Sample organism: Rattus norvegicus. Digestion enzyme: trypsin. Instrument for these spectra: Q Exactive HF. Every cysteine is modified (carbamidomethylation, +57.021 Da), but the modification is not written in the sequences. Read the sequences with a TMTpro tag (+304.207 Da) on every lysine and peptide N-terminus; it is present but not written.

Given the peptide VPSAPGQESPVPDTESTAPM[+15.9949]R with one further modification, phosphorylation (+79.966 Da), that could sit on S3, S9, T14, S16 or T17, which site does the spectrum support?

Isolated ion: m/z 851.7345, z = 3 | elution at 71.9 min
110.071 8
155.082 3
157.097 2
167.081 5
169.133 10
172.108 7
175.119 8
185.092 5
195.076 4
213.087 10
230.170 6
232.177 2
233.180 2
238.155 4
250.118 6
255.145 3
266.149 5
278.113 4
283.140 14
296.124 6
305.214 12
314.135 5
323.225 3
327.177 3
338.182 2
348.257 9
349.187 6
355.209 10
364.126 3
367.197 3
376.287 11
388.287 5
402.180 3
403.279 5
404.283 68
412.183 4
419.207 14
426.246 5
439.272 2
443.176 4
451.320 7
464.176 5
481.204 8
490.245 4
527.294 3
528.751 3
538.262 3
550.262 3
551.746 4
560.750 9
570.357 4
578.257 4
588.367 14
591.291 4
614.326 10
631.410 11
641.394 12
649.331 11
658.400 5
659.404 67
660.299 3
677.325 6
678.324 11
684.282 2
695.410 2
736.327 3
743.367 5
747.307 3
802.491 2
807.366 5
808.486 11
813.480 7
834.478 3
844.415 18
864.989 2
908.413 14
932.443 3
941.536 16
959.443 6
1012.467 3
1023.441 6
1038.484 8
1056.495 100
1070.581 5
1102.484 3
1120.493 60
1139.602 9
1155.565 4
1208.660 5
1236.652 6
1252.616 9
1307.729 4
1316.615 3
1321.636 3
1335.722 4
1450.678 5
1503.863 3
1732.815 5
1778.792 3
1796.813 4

ion(s): y10 2+ at 560.750, y8 at 908.413 and y10 at 1120.493 | fits: S9 | does not fit: T14. The signal assigned to b3 at 588.367, b4 at 659.404 and b7 at 941.536 is compatible with S9 and not with S3. There is a fit between y6 at 678.324, y8 at 908.413 and y10 at 1120.493 and S9, and none between y6 at 678.324, y8 at 908.413 and y10 at 1120.493 and S16. The site is S9, and the peptide is written VPSAPGQES[+79.9663]PVPDTESTAPM[+15.9949]R.

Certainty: almost certain, 99%
Fragment annotation: 175.119 -> y1, 419.207 -> y3, 490.245 -> y4, 591.291 -> y5, 678.324 -> y6, 807.366 -> y7, 908.413 -> y8, 1023.441 -> y9, 1120.493 -> y10, 560.750 -> y10 2+, 1316.615 -> y12, 404.283 -> b1, 588.367 -> b3, 659.404 -> b4, 813.480 -> b6, 941.536 -> b7, 1070.581 -> b8, 355.209 -> y3-CH4SO, 402.180 -> y3-NH3, 426.246 -> y4-CH4SO, 527.294 -> y5-CH4SO, 614.326 -> y6-CH4SO, 743.367 -> y7-CH4SO, 844.415 -> y8-CH4SO, 959.443 -> y9-CH4SO, 1056.495 -> y10-CH4SO, 1102.484 -> y10-H2O, 528.751 -> y10-CH4SO 2+, 551.746 -> y10-H2O 2+, 1155.565 -> y11-CH4SO, 1252.616 -> y12-CH4SO, 1796.813 -> y17-H3PO4, 570.357 -> b3-H2O, 641.394 -> b4-H2O, 1139.602 -> b9-H3PO4, 1236.652 -> b10-H3PO4, 1335.722 -> b11-H3PO4, 376.287 -> a1, 631.410 -> a4, 155.082 -> internal-PG, 157.097 -> internal-PS-CO, 167.081 -> internal-PS-H2O, 185.092 -> internal-PS, 213.087 -> internal-PD, 283.140 -> internal-PGQ, 296.124 -> internal-PDT-H2O, 314.135 -> internal-PDT, 364.126 -> internal-S[+79.9663]PV, 412.183 -> internal-PGQE, 443.176 -> internal-PDTE, 538.262 -> internal-PSAPGQ, 305.214 -> intact tag